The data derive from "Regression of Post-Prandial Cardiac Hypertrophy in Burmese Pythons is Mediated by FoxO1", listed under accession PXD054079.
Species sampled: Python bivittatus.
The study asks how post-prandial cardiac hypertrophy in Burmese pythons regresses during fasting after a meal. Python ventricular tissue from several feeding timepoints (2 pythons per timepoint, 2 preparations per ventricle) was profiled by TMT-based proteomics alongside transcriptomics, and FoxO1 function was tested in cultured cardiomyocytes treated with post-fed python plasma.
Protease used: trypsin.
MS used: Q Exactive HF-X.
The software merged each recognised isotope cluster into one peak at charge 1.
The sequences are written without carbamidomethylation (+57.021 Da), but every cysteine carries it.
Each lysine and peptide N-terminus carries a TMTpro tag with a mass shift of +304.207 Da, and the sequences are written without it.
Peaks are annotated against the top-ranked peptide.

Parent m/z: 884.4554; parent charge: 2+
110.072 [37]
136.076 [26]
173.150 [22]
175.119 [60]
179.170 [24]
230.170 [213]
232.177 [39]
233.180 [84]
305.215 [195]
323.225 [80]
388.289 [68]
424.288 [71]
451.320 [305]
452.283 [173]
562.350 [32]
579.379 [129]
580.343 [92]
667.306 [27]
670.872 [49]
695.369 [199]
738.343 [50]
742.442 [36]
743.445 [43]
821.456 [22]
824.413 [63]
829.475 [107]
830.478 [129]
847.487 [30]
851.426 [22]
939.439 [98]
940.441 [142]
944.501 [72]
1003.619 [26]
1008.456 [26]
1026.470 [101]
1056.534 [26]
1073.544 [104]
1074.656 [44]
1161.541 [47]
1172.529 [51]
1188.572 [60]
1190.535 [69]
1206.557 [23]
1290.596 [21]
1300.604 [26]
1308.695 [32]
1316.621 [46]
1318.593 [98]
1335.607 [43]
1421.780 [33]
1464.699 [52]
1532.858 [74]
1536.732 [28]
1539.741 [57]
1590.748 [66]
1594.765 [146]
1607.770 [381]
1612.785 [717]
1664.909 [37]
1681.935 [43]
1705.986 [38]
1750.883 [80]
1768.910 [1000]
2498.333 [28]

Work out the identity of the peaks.
451.32 [y1 +K], 579.38 [y2 +Q], 742.44 [y3 +Y], 829.48 [y4 +S], 944.50 [y5 +D], 1073.54 [y6 +E], 1188.57 [y7 +D], 1316.62 [y8 +Q], 452.28 [b1 +F], 580.34 [b2 +Q], 695.37 [b3 +D], 824.41 [b4 +E], 939.44 [b5 +D], 1026.47 [b6 +S], 562.35 [y2-NH3], 1008.46 [b6-H2O], 424.29 [a1], 136.08 [immonium Y], 305.22 [whole tag]

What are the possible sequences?
FQDEDSYQK
Posterior probability: 99%

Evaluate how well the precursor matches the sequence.
Theoretical m/z = 884.4559, thus error = -0.6 ppm.

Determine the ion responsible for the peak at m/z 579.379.
The annotation at m/z 579.379 is y2, which stands for the last 2 residues (QK), charge 1+.